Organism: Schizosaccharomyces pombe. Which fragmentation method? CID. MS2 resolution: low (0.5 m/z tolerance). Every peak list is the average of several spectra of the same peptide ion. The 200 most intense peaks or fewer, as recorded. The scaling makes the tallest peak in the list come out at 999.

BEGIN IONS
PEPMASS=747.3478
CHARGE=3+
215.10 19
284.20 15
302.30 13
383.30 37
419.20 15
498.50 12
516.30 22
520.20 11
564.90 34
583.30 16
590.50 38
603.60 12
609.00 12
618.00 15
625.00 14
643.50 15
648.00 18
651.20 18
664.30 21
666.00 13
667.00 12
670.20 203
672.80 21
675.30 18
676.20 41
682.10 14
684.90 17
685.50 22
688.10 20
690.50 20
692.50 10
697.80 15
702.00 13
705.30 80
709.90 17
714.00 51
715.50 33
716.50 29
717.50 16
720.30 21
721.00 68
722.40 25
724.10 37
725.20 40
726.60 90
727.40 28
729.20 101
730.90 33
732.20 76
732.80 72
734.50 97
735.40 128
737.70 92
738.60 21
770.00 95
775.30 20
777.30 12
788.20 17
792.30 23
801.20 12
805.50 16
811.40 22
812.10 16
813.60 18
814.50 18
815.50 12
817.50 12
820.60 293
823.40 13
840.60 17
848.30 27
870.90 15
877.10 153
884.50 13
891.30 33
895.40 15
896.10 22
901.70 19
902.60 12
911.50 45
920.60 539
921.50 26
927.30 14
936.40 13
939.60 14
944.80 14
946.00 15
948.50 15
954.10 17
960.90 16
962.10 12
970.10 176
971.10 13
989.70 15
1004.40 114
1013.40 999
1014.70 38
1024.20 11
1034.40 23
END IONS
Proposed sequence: TLSVSLTEDDFC(+57.02)QSHTPFR [99%]
Modifications: carbamidomethylation on C12 | Elemental formula: C96H146N26O34S | Calculated mass: 2239.0215 Da | Cleavages seen: 9 of 18 | Source protein: Cardiolipin synthase (CMP-forming) / mitochondrial hydrolase fusion protein (crd1, O13899) | Position in protein: 94-112
Annotation: {"383.30": "b4-H2O", "590.50": "y9 2+", "670.20": "y17-H2O 3+", "705.30": "y11 2+", "770.00": "y12 2+", "792.30": "b14 2+", "820.60": "y13 2+", "877.10": "y14 2+", "920.60": "y15 2+", "970.10": "y16 2+", "1004.40": "y17-H2O 2+", "1013.40": "y17 2+"}